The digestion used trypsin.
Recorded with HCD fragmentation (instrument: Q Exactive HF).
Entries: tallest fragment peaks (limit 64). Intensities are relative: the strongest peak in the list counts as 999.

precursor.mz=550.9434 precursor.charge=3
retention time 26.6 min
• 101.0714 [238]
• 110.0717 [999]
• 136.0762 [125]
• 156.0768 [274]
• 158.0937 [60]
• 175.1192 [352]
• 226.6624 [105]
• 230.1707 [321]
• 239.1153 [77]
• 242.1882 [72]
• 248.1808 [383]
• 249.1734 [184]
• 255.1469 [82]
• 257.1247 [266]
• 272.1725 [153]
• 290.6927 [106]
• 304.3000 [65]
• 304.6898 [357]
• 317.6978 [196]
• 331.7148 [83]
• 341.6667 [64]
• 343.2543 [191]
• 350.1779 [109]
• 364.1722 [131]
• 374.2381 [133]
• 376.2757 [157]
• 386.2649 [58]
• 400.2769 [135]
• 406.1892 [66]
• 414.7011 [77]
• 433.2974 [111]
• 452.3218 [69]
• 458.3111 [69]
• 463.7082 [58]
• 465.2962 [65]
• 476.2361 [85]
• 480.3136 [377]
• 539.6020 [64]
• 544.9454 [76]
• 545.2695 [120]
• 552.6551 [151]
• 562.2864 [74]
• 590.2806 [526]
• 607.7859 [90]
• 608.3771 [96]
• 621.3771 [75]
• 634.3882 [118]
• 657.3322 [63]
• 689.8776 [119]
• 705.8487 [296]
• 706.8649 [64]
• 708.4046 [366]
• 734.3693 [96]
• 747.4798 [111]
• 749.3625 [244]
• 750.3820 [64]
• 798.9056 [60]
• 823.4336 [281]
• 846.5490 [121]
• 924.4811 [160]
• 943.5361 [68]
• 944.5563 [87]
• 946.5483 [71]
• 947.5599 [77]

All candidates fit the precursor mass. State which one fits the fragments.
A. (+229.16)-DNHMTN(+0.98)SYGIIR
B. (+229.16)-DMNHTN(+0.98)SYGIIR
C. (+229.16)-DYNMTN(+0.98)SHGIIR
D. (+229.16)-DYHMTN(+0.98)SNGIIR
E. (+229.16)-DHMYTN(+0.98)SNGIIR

Option B. Per candidate, the matched b and y ions number 8 for A, 10 for B, 2 for C, 2 for D and 2 for E.

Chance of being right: 99%
Ion assignments: 110.0717 imm. H, 136.0762 imm. Y, 158.0937 y1-NH3, 175.1192 y1, 230.1707 intact tag, 364.1722 b4++, 406.1892 b5-NH3++, 414.7011 b5++, 458.3111 y4, 476.2361 b2, 544.9454 precursor-H2O+++, 545.2695 precursor-NH3+++, 562.2864 a3, 590.2806 b3, 621.3771 y5, 708.4046 y6, 823.4336 y7, 924.4811 y8